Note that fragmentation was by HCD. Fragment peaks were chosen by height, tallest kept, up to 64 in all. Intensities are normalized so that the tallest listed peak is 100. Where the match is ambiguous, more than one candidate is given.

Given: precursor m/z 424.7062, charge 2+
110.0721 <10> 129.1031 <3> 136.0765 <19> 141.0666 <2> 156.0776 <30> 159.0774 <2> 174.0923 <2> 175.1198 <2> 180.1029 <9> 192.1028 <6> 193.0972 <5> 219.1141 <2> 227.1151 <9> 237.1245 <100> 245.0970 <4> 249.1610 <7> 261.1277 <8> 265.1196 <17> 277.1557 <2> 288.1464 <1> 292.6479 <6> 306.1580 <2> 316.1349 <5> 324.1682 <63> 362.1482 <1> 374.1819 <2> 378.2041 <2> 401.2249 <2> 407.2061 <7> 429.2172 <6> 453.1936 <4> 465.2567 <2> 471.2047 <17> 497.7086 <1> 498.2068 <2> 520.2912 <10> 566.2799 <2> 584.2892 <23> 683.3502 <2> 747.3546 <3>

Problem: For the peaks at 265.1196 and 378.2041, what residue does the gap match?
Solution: The gap comes to 113.0845. The residue that fits is leucine or isoleucine (L/I), residue mass 113.0841.

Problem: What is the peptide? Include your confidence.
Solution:
* TYIM[+15.9949]PAH 99%

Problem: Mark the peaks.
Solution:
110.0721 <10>[immonium H] 129.1031 <3>[unassigned] 136.0765 <19>[immonium Y] 141.0666 <2>[unassigned] 156.0776 <30>[y1] 159.0774 <2>[unassigned] 174.0923 <2>[unassigned] 175.1198 <2>[unassigned] 180.1029 <9>[unassigned] 192.1028 <6>[unassigned] 193.0972 <5>[unassigned] 219.1141 <2>[unassigned] 227.1151 <9>[y2] 237.1245 <100>[a2] 245.0970 <4>[int. M[+15.9949]P] 249.1610 <7>[int. YI-CO] 261.1277 <8>[int. IM[+15.9949]] 265.1196 <17>[b2] 277.1557 <2>[int. YI] 288.1464 <1>[unassigned] 292.6479 <6>[y5(2+)] 306.1580 <2>[y3-H2O] 316.1349 <5>[int. M[+15.9949]PA] 324.1682 <63>[y3] 362.1482 <1>[unassigned] 374.1819 <2>[y6(2+)] 378.2041 <2>[b3] 401.2249 <2>[unassigned] 407.2061 <7>[y4-CH4SO] 429.2172 <6>[int. IM[+15.9949]PA] 453.1936 <4>[y4-H2O] 465.2567 <2>[unassigned] 471.2047 <17>[y4] 497.7086 <1>[unassigned] 498.2068 <2>[unassigned] 520.2912 <10>[y5-CH4SO] 566.2799 <2>[unassigned] 584.2892 <23>[y5] 683.3502 <2>[y6-CH4SO] 747.3546 <3>[y6]